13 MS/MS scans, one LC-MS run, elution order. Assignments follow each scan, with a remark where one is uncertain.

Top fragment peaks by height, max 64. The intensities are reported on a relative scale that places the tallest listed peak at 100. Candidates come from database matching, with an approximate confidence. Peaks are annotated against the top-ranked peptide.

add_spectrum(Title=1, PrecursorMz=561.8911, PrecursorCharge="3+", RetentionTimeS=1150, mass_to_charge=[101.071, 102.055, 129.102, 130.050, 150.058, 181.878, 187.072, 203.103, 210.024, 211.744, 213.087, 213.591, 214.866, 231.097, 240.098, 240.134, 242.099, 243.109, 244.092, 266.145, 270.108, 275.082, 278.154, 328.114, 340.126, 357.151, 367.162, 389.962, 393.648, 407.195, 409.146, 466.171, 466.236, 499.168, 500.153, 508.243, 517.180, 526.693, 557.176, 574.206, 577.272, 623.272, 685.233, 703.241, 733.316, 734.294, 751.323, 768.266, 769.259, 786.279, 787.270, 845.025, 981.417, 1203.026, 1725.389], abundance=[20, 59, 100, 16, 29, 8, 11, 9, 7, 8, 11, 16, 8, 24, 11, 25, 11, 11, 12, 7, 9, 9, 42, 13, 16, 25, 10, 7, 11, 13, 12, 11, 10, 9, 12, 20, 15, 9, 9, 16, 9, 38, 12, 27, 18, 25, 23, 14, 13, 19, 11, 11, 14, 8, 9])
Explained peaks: y1 +M at 150.058; y2 +K at 278.154; y3 +E at 407.195; y4 +T at 508.243; y5 +D at 623.272; y6 +Q at 751.323; y8 +TE at 981.417; b2 +QN at 243.109; b3 +N at 357.151; b4 +C[Carbamidomethyl] at 517.180; b5 +G at 574.206; b6 +E at 703.241; y6-H2O at 733.316; y6-NH3 at 734.294; y6-H2O 2+ at 367.162; b3-NH3 at 340.126; b4-H2O at 499.168; b4-NH3 at 500.153; b5-NH3 at 557.176; b6-H2O at 685.233; b7-H2O at 786.279; b7-NH3 at 787.270; a1 at 101.071; GE internal at 187.072; ET-CO internal at 203.103; ET-H2O internal at 213.087; ET internal at 231.097; QD internal at 244.092; NC[Carbamidomethyl] internal at 275.082; Imm-E at 102.055
Proposed peptide: QNNC[Carbamidomethyl]GETEQDTEKM (99%)
Elemental formula: C63H102N20O30S2
Cleavages seen: 11 of 13
Organism: Homo sapiens
Specificity: one end was not made by the enzyme

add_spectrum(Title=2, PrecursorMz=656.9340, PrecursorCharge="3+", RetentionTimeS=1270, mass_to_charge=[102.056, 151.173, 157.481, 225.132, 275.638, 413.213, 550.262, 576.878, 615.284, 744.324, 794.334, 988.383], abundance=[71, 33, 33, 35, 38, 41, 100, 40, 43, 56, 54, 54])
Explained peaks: y4 at 550.262; y4 2+ at 275.638; y6 +ED at 794.334; b5 at 615.284; b6 +E at 744.324; b8 +ED at 988.383; Imm-E at 102.056
Proposed peptide: RSQENEEDGEEDPDRY picked at isotope +1 (90%)
Elemental formula: C77H114N24O37
Cleavages seen: 5 of 15
Organism: Homo sapiens

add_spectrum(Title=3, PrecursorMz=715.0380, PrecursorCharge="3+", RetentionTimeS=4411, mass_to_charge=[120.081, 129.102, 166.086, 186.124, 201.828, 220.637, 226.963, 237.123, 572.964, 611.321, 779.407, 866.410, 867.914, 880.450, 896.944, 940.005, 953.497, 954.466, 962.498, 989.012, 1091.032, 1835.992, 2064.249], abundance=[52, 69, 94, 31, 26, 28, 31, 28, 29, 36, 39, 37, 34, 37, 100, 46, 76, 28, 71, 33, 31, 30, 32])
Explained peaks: y1 +F at 166.086; y2 +A at 237.123; y10 at 962.498; b6 at 611.321; b8 +PA at 779.407; b9 +T at 880.450; b19 2+ at 896.944; b20 2+ +I at 953.497; b21 2+ +A at 989.012; Imm-F at 120.081
Proposed peptide: QRTAPGPATTQAGDAARAAIAF picked at isotope +1 (90%)
Elemental formula: C91H148N30O30
Cleavages seen: 7 of 21
Organism: Homo sapiens

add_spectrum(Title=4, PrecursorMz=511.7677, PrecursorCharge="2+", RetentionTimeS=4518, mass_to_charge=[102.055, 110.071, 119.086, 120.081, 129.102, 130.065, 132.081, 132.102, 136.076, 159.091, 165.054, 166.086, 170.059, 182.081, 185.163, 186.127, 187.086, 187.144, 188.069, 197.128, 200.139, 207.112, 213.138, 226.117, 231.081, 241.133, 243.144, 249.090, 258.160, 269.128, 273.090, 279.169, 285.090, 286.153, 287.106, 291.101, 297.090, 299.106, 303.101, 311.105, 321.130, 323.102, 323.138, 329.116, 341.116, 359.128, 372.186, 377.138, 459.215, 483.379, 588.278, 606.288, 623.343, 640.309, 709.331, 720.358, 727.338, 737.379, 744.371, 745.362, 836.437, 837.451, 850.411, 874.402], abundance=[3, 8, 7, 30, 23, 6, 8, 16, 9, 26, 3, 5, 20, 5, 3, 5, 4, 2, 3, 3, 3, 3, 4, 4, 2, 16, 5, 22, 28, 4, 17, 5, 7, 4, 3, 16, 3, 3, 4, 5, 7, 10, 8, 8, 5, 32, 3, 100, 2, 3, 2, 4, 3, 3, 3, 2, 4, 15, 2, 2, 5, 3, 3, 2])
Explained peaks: y1 +L at 132.102; y2 +F at 279.169; y5 +KES at 623.343; y6 +N at 737.379; y7 +V at 836.437; b2 +WV at 286.153; b6 at 744.371; y6-NH3 at 720.358; b5-NH3 at 640.309; b6-NH3 at 727.338; b7-NH3 at 874.402; a2 at 258.160; NKE internal at 372.186; NKES internal at 459.215; Imm-E at 102.055; Imm-F at 120.081; Imm-W at 159.091
Proposed peptide: WVNKESFL (90%)
Elemental formula: C49H71N11O13
Cleavages seen: 5 of 7
Organism: Homo sapiens
Specificity: one end was not made by the enzyme

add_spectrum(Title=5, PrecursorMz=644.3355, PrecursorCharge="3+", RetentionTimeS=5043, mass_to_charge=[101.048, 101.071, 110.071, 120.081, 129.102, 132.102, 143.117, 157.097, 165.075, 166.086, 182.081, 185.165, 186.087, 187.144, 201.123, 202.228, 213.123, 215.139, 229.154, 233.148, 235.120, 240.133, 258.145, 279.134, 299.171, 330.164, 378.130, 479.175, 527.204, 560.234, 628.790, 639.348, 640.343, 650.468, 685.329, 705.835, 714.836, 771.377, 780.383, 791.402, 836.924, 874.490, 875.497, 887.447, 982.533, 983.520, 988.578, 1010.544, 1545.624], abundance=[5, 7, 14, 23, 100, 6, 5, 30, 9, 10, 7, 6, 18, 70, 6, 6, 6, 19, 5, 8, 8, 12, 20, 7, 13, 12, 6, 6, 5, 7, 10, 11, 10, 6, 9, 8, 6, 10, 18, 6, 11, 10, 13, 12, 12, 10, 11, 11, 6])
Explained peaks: y1 +L at 132.102; y2 +T at 233.148; y6 at 639.348; y9 +NKT at 982.533; y14 2+ at 780.383; y15 2+ +I at 836.924; y16 2+ +T at 887.447; b2 +GV at 157.097; b3 +T at 258.145; y2-H2O at 215.139; y12-H2O 2+ at 640.343; y14-H2O 2+ at 771.377; b3-H2O at 240.133; a2 at 129.102; VT internal at 201.123; PH internal at 235.120; TID internal at 330.164; DFD internal at 378.130; DFDT internal at 479.175; Imm-H at 110.071; Imm-F at 120.081
Proposed peptide: GVTIDFDTVNKTPHTATL picked at isotope +1 (90%)
Elemental formula: C85H136N22O29
Cleavages seen: 7 of 17
Organism: Homo sapiens

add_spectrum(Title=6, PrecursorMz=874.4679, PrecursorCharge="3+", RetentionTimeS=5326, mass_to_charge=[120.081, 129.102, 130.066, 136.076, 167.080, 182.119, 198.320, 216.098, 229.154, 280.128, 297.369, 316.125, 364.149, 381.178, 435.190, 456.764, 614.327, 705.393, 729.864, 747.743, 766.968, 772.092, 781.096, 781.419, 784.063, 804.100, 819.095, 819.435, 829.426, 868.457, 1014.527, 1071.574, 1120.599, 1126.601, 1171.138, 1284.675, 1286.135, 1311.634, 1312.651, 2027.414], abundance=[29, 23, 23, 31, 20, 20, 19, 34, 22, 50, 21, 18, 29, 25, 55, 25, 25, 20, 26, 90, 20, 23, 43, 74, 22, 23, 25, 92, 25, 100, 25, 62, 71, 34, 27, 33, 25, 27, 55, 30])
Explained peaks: y2 +NF at 280.128; y3 +T at 381.178; b6 at 614.327; b9 2+ +GKI at 456.764; b14 2+ at 729.864; b16 2+ +AK at 829.426; b19 2+ +LKE at 1014.527; b21 2+ +IV at 1120.599; b22 2+ +T at 1171.138; y3-NH3 at 364.149; b8-H2O at 781.419; precursor-NH3 3+ at 868.457; Imm-F at 120.081
Proposed peptide: GTIRADGKISEQSDAKLKEIVTNF picked at isotope +1 (90%)
Elemental formula: C113H190N32O39
Cleavages seen: 7 of 23
Organism: Homo sapiens

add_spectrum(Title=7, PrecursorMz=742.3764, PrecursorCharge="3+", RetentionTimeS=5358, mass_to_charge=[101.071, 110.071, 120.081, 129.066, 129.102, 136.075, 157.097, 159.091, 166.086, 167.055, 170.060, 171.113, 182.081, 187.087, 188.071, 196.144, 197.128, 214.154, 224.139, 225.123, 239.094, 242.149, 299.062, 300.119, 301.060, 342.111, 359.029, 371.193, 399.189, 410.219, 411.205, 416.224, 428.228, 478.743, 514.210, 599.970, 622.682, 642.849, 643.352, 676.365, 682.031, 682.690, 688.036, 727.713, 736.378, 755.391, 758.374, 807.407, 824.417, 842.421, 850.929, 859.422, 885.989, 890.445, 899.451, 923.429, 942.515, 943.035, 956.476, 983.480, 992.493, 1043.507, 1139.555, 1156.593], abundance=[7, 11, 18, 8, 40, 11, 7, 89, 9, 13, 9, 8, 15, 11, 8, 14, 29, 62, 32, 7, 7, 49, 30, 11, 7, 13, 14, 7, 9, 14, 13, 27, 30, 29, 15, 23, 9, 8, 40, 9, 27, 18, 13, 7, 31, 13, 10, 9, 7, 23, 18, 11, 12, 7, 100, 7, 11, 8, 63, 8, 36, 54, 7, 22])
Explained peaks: y4 at 416.224; y6 +NL at 643.352; y7 +D at 758.374; y8 +T at 859.422; y9 +P at 956.476; y9 2+ at 478.743; y10 +S at 1043.507; y11 +L at 1156.593; y12 2+ +K at 642.849; y15 2+ +DVD at 807.407; y16 2+ +S at 850.929; y17 2+ +P at 899.451; y17 3+ at 599.970; y18 2+ +W at 992.493; b2 +QL at 242.149; b3 +W at 428.228; y11-NH3 at 1139.555; y16-NH3 2+ at 842.421; y17-H2O 2+ at 890.445; y18-H2O 2+ at 983.480; b2-H2O at 224.139; b2-NH3 at 225.123; b3-H2O at 410.219; b3-NH3 at 411.205; b8-H2O at 923.429; a1 at 101.071; a2 at 214.154; precursor-H2O 3+ at 736.378; PSD internal at 300.119; PSDV internal at 399.189; PSDVD internal at 514.210; Imm-W at 159.091
Proposed peptide: QLWPSDVDKLSPTDNLPRGS (99%)
Elemental formula: C97H153N27O33
Cleavages seen: 12 of 19
Organism: Homo sapiens
Specificity: one end was not made by the enzyme

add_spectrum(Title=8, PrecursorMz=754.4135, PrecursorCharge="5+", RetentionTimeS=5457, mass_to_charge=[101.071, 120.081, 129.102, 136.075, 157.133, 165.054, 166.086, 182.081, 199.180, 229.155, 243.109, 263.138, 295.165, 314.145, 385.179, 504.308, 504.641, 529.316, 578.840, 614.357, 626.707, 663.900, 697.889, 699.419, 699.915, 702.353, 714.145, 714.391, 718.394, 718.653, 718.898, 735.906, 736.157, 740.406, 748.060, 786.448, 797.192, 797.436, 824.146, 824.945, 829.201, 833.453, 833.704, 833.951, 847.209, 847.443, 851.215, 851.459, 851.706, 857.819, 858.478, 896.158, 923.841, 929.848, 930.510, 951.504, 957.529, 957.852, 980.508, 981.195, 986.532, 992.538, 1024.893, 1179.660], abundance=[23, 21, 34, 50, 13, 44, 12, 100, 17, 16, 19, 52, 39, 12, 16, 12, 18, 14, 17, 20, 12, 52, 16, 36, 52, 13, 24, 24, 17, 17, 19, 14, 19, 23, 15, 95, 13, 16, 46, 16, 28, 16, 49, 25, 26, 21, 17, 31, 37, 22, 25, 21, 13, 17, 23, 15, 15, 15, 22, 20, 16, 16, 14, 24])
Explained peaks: y1 +Y at 182.081; y2 +L at 295.165; y9 at 980.508; b7 at 702.353; b10 2+ +KVK at 529.316; b11 2+ +V at 578.840; b12 2+ +A at 614.357; b13 2+ +V at 663.900; b14 2+ +A at 699.419; b15 3+ +I at 504.308; b18 3+ +PNR at 626.707; b23 3+ at 786.448; b24 3+ +L at 824.146; b25 3+ +T at 857.819; b26 3+ +D at 896.158; b27 3+ +T at 929.848; b29 3+ +TS at 992.538; NQA internal at 314.145; Imm-Q at 101.071; Imm-Y at 136.075; b15 3+ isotope at 504.641; b14 2+ isotope at 699.915
Proposed peptide: GGKRTSDKVKVAVAIPNRPPDAVLTDTTSLNQAALY picked at isotope +1 (70%); GGKRTSDKVKVAVAIPN[Deamidated]RPPDAVLTDTTSLNQAALY (15%)
Organism: Homo sapiens

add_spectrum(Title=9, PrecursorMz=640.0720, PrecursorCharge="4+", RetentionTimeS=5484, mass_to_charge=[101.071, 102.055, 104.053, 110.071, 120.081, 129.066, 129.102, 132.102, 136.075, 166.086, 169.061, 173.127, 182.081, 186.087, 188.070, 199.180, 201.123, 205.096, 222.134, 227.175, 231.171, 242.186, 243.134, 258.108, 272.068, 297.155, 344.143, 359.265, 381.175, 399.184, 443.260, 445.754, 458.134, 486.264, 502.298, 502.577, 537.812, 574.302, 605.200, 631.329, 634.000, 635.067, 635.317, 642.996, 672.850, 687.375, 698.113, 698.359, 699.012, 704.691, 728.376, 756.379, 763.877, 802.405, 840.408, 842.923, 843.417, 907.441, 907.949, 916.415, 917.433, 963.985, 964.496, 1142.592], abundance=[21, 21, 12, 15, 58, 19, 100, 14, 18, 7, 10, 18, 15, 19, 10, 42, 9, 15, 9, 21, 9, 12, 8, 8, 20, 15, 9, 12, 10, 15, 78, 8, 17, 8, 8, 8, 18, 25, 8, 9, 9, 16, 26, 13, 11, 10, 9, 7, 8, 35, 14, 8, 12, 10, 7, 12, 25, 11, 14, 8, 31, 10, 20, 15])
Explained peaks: y4 at 443.260; y4 2+ at 222.134; y5 +M at 574.302; y6 +L at 687.375; y7 +D at 802.405; y8 +D at 917.433; b2 +LI at 227.175; b9 at 1142.592; b12 2+ +QGQ at 728.376; b13 2+ +A at 763.877; y1-H2O at 129.102; a2 at 199.180; precursor-H2O 4+ at 635.317; PAQ internal at 297.155; IDD internal at 344.143; Imm-Q at 101.071; Imm-E at 102.055; Imm-M at 104.053
Proposed peptide: LIEMEQRLEQGQAIDDLMPAQK picked at isotope +1 (80%); LIEMEQRLEQGQ[Deamidated]AIDDLMPAQK (5%)
Organism: Homo sapiens

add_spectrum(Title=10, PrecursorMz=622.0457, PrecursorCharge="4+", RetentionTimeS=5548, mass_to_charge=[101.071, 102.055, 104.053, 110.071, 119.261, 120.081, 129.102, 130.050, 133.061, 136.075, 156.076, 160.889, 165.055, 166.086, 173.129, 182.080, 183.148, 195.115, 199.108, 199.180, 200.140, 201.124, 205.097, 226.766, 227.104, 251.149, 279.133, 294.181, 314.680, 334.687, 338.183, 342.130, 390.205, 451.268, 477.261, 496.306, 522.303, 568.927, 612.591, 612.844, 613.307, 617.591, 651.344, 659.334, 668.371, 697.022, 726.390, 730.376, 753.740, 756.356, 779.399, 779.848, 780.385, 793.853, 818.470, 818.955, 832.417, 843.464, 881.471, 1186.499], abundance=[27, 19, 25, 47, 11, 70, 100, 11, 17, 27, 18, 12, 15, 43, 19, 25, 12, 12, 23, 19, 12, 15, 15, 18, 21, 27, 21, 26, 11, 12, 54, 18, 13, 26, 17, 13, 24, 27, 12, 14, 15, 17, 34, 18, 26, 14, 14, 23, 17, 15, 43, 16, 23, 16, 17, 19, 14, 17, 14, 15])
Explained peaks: y1 +F at 166.086; y2 +K at 294.181; y6 at 730.376; y7 +L at 843.464; y14 3+ at 568.927; b2 +SI at 201.124; b3 +H at 338.183; b4 +L at 451.268; b5 +A at 522.303; b6 +E at 651.344; b7 +Q at 779.399; b7 2+ at 390.205; y8-H2O 2+ at 477.261; a2 at 173.129; PED internal at 342.130; Imm-Q at 101.071; Imm-E at 102.055; Imm-M at 104.053; Imm-H at 110.071; Imm-F at 120.081
Proposed peptide: SIHLAEQPEDC[Carbamidomethyl]TMQLADHIKF picked at isotope +2 (90%); SIHLAEQPEDC[Carbamidomethyl]TMQ[Deamidated]LADHIKF picked at isotope +1 (5%)
Elemental formula: C107H167N29O35S2
Cleavages seen: 10 of 20
Organism: Homo sapiens

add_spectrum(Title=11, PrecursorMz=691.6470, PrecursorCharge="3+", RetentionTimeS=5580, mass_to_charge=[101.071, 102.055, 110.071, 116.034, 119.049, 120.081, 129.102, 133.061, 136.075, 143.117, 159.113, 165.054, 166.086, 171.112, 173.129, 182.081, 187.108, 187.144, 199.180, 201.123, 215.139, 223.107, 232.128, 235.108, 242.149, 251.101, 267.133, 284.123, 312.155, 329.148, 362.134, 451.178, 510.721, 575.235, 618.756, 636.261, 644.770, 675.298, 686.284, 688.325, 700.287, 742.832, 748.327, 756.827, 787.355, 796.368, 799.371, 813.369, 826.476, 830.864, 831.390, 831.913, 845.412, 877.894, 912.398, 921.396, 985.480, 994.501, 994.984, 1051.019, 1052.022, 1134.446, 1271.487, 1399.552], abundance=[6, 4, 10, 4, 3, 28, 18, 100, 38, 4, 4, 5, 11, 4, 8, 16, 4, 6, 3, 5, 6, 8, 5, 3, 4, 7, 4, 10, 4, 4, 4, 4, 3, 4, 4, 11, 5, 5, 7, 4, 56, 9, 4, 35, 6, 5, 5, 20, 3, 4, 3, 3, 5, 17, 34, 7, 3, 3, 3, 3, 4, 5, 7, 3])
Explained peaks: y1 +N at 133.061; y2 +V at 232.128; b2 +YS at 251.101; b4 +EA at 451.178; b10 at 1134.446; b11 +H at 1271.487; b11 2+ at 636.261; b12 +Q at 1399.552; b12 2+ at 700.287; b13 2+ +I at 756.827; b14 2+ +L at 813.369; b15 2+ +E at 877.894; b16 2+ +S at 921.396; y1-NH3 at 116.034; b3-H2O at 362.134; b13-NH3 2+ at 748.327; b16-H2O 2+ at 912.398; a2 at 223.107; SV-CO internal at 159.113; SV internal at 187.108; QI internal at 242.149; Imm-Q at 101.071; Imm-E at 102.055; Imm-H at 110.071; Imm-Y at 136.075
Proposed peptide: YSEADASHC[Carbamidomethyl]IHQILESVN (99%)
Elemental formula: C87H133N25O32S
Cleavages seen: 10 of 17
Organism: Homo sapiens
Specificity: one end was not made by the enzyme

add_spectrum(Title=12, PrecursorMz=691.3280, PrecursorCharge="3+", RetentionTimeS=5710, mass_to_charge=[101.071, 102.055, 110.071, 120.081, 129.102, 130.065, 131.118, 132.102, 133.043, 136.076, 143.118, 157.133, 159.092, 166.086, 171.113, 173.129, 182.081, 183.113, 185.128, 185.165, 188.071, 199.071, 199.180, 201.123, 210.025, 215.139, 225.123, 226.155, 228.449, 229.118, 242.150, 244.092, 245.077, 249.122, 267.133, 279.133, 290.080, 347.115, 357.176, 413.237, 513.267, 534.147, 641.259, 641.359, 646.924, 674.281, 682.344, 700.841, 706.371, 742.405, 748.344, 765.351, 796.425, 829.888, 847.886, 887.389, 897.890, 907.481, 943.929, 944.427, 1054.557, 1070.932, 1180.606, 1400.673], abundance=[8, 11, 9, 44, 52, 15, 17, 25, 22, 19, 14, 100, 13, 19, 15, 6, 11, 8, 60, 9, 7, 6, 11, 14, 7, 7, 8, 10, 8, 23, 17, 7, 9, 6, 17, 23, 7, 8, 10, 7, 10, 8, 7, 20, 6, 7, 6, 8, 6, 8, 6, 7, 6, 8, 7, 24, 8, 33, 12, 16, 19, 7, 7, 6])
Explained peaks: y1 +F at 166.086; y2 +T at 267.133; y6 at 682.344; y8 +PK at 907.481; y9 +F at 1054.557; y11 +C[Carbamidomethyl]W at 1400.673; y11 2+ at 700.841; y12 2+ +E at 765.351; y13 2+ +E at 829.888; y14 2+ +D at 887.389; y15 2+ +L at 943.929; b2 +AL at 185.128; b4 +LD at 413.237; y2-H2O at 249.122; a2 at 157.133; LD-CO internal at 201.123; PK internal at 226.155; LD internal at 229.118; DE internal at 245.077; EC[Carbamidomethyl] internal at 290.080; C[Carbamidomethyl]W internal at 347.115; PKATD internal at 513.267; DEEC[Carbamidomethyl] internal at 534.147; PKATDK internal at 641.359; Imm-E at 102.055; Imm-F at 120.081; Imm-C(cam) at 133.043; Imm-W at 159.092; y15 2+ isotope at 944.427
Proposed peptide: ALLDEEC[Carbamidomethyl]WFPKATDKTF picked at isotope +1 (99%)
Elemental formula: C95H139N21O29S
Cleavages seen: 10 of 16
Organism: Homo sapiens

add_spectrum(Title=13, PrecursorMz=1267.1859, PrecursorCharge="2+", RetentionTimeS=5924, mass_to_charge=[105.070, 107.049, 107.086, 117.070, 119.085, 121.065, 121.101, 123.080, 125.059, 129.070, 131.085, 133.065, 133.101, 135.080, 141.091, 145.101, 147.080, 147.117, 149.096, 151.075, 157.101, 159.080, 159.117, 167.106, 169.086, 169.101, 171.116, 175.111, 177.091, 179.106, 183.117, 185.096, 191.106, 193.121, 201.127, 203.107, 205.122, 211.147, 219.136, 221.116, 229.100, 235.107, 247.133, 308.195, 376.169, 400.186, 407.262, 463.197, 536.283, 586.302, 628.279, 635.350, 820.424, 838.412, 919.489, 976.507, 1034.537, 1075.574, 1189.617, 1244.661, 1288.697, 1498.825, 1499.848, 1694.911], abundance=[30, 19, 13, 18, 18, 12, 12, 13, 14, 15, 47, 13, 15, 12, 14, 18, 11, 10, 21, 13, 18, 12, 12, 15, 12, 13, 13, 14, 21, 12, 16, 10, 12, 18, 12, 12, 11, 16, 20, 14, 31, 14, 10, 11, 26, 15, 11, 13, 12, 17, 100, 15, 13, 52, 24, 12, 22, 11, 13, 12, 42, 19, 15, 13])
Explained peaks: y3 +FSF at 400.186; y5 +PM at 628.279; y7 +PL at 838.412; y9 +PV at 1034.537; y11 +PI at 1244.661; b5 at 536.283; b6 +V at 635.350; b8 +GQ at 820.424; b9 +V at 919.489; b10 +G at 976.507; b11 +V at 1075.574; b12 +N at 1189.617; b13 +V at 1288.697; b15 +PI at 1498.825; y2-H2O at 235.107; y16-H2O at 1694.911; b12-H2O 2+ at 586.302; PIP internal at 308.195; PMF internal at 376.169; VPIP internal at 407.262; PMFS internal at 463.197
Proposed peptide: AHLVDVGQVGVNVPIPVPLPMFSF picked at isotope +1 (99%)
Elemental formula: C120H186N28O30S
Cleavages seen: 12 of 23
Organism: Homo sapiens

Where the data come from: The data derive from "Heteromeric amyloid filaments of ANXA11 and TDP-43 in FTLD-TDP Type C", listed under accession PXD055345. Derived from Homo sapiens. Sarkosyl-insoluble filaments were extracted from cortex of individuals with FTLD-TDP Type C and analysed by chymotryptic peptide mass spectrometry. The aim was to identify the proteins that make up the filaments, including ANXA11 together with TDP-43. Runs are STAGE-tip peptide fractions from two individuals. Experimental condition: material: prefrontal cortex, sarkosyl-insoluble filament extract; clinical group: FTLD-TDP type C; extract: sarkosyl-insoluble, chymotrypsin digest; fraction: 5. The enzyme used for digestion was chymotrypsin. Instrument used: Q Exactive Plus. Fragmentation used: HCD.